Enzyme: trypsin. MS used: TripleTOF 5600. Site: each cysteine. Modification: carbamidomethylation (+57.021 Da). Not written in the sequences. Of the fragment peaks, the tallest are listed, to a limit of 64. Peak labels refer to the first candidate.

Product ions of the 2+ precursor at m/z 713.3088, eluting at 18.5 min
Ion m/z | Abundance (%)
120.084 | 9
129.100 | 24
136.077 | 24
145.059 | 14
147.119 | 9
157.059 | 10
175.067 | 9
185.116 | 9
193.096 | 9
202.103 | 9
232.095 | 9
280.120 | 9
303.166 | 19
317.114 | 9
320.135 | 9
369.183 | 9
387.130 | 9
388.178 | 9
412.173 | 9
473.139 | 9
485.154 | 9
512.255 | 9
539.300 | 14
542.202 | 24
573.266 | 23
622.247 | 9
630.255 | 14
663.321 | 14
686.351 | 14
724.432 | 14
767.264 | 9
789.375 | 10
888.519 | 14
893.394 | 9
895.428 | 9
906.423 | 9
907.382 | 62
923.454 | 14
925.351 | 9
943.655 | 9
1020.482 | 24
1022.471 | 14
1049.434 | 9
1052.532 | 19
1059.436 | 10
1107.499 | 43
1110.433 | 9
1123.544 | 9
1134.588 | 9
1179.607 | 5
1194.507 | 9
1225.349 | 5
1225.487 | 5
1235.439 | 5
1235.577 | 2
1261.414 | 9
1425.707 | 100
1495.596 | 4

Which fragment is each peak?
| m/z | ion |
|---|---|
| 663.321 | y5 |
| 907.382 | y7 +DE |
| 1020.482 | y8 +I |
| 1107.499 | y9 +S |
| 1194.507 | y10 +S |
| 145.059 | b2 +GS |
| 232.095 | b3 +S |

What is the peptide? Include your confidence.
  GSSSSIDEDQCLK	confident

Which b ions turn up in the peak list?
b2 and b3.

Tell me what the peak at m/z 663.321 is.
The signal at m/z 663.321 is annotated y5: the last 5 residues (DQCLK), charge 1+.